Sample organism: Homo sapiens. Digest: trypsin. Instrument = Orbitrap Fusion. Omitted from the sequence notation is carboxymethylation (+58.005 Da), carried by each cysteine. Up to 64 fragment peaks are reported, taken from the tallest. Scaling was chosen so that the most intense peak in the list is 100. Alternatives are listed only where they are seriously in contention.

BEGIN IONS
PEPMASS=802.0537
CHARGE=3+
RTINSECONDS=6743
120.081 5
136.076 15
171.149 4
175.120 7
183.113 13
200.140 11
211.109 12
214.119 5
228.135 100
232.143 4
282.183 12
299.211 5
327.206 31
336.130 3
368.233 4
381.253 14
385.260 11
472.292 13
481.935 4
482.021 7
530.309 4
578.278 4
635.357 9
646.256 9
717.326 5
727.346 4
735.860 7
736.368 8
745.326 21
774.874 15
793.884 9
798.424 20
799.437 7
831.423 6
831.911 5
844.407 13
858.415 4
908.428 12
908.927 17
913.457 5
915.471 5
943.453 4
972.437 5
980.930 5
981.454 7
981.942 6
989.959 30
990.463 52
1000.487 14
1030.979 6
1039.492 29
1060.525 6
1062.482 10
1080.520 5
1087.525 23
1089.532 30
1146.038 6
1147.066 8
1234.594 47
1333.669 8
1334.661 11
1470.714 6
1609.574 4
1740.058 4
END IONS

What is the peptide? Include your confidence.
- LNVVYTEDHVFSSDYYSPLR | 99%

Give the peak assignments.
y1 (175.120) | y3 (385.260) | y4 (472.292) | y5 (635.357) | y6 (798.424) | y7 (913.457) | y8 (1000.487) | y9 (1087.525) | y10 (1234.594) | y11 (1333.669) | y12 (1470.714) | y12(2+) (735.860) | y15(2+) (908.428) | y16(2+) (989.959) | y17(2+) (1039.492) | y19(2+) (1146.038) | b2 (228.135) | b3 (327.206) | y3-17 (368.233) | y12-17(2+) (727.346) | y16-18(2+) (980.930) | y16-17(2+) (981.454) | y17-17(2+) (1030.979) | y18-17(2+) (1080.520) | b2-17 (211.109) | a2 (200.140) | a3 (299.211) | int NV (214.119) | imm F (120.081) | imm Y (136.076) | y12(2+)+i (736.368) | y15(2+)+i (908.927) | y16(2+)+i (990.463) | y11+i (1334.661)

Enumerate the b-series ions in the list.
b2 and b3.

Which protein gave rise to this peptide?
Ras GTPase-activating protein 3 (RASA3, Q14644), residues 285 to 304.

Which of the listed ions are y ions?
y1, y3, y4, y5, y6, y7, y8, y9, y10, y11, y12, y15, y16, y17 and y19.